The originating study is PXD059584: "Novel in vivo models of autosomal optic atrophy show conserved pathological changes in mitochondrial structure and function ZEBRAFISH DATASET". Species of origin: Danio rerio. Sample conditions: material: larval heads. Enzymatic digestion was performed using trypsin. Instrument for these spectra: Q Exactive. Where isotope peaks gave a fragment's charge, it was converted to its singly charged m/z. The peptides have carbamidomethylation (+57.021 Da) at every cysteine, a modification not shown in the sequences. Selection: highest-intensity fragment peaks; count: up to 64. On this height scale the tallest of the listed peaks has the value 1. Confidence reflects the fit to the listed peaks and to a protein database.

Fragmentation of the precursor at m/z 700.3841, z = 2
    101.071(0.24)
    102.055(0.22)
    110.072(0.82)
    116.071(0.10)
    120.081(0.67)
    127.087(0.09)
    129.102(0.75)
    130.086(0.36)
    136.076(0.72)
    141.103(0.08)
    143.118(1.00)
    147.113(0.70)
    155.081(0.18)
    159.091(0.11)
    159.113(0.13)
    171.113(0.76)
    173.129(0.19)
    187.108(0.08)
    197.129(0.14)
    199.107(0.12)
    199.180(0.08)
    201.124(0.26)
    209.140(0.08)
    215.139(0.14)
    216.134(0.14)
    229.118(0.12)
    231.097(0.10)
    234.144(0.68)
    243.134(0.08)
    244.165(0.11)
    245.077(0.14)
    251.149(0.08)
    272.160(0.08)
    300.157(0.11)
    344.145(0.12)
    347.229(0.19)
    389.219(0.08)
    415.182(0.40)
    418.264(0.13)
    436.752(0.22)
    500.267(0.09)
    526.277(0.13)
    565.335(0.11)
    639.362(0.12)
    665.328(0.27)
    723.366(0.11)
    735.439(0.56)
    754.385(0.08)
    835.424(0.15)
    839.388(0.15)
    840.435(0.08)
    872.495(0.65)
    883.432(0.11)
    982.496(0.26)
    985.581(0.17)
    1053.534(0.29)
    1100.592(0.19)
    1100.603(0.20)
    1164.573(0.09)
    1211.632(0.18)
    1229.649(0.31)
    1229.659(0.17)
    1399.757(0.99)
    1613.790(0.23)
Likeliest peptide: AVEDIHGLFALSK (near certain, 99%)
Modifications: none | Molecular formula: C64H102N16O19 | Calculated mass: 1398.7507 Da | Error: +2.1 ppm | Matched intensity: 75% | Residues whose order the peaks leave open: A1-V2, G7-L8
Fragment ions: 147.11 (y1) | 234.14 (y2) | 347.23 (y3) | 418.26 (y4) | 565.34 (y5) | 735.44 (y7) | 872.50 (y8) | 436.75 (y8++) | 985.58 (y9) | 1100.60 (y10) | 1229.65 (y11) | 171.11 (b2) | 300.16 (b3) | 415.18 (b4) | 665.33 (b6) | 835.42 (b8) | 982.50 (b9) | 1053.53 (b10) | 129.10 (y1-H2O) | 130.09 (y1-NH3) | 216.13 (y2-H2O) | 1211.63 (y11-H2O) | 143.12 (a2) | 272.16 (a3) | 1399.76 (parent) | 173.13 (internal LS-CO) | 201.12 (internal LS) | 229.12 (internal VE) | 245.08 (internal ED) | 251.15 (internal IH) | 344.15 (internal VED) | 389.22 (internal GLFA) | 102.06 (E immonium) | 110.07 (H immonium) | 120.08 (F immonium)